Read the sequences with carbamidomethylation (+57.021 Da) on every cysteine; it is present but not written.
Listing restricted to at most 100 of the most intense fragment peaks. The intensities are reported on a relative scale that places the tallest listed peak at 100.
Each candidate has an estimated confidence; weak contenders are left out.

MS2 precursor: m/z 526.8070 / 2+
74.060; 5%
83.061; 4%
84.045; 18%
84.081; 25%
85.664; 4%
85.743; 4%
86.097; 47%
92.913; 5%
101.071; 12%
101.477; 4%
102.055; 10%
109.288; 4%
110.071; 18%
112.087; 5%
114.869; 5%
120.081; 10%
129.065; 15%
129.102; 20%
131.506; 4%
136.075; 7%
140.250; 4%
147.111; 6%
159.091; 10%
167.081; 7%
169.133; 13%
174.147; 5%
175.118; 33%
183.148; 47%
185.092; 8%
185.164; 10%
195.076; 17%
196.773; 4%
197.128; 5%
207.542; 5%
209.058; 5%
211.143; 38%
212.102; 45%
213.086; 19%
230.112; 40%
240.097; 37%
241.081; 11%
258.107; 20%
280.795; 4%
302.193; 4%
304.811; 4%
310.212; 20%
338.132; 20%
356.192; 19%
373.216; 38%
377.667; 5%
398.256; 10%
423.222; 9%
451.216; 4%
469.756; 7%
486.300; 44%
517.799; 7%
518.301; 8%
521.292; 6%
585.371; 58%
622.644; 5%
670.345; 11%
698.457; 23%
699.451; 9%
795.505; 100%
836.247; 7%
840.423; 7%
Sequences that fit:
1) QEPLVLPTR (prob. 99%)
Mods: none | Theoretical neutral mass: 1051.6026 Da | Mass error: -3.0 ppm | Cleavages seen: 6 of 8 | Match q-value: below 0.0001 | Precursor neutral mass: 1051.599 Da | Order taken from the database: Q1-E2, P7-T8
Interpreted peaks:
* 795.51 = y7
* 585.37 = y5
* 86.10 = immonium L/I
* 183.15 = internal PL-CO
* 486.30 = y4
* 230.11 = a2
* 211.14 = internal PL
* 373.22 = y3
* 240.10 = b2-H2O
* 175.12 = y1
* 698.46 = y6
* 338.13 = b3-NH3
* 310.21 = internal PLV
* 258.11 = b2
* 356.19 = y3-NH3
* 84.05 = immonium E-H2O
* 101.07 = a1
* 241.08 = b2-NH3
* 102.06 = immonium E
* 398.26 = y7++
* 518.30 = precursor-H2O++ 13C
* 517.80 = precursor-H2O++
* 74.06 = immonium T
* 112.09 = immonium R-NH3
* 451.22 = b4-NH3

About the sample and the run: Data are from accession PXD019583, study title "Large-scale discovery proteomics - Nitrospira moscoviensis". This one is from Nitrospira moscoviensis. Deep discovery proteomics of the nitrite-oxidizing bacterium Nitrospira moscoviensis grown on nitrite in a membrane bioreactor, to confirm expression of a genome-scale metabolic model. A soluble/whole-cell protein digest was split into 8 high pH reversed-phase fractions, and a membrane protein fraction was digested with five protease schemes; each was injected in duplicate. Sample details: run type: fraction series; strain: M-1; genome: NZ_CP011801.1; material: cells; medium: NOB mineral salts medium with nitrite; setting: membrane bioreactor, steady state; extract: soluble protein fraction, high pH reversed-phase fractionated; fraction: high pH fraction 8. Proteolysis was carried out with trypsin. Source instrument: Q Exactive.